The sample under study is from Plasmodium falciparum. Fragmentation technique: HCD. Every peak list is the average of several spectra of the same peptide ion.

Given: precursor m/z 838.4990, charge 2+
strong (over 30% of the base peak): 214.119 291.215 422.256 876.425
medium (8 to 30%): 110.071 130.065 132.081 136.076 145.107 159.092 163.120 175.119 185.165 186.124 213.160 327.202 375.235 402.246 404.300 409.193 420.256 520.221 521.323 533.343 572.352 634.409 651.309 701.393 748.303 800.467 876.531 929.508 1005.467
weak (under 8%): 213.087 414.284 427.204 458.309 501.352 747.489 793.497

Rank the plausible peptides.
(+144.10)-ITVNEVELLVMK(+144.10)
Reliability: 99%
Alternatives: none close

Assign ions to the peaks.
145.107 [intact tag]; 291.215 [y1]; 422.256 [y2]; 458.309 [b3]; 521.323 [y3]; 572.352 [b4]; 634.409 [y4]; 701.393 [b5]; 747.489 [y5]; 800.467 [b6]; 876.531 [y6]; 929.508 [b7]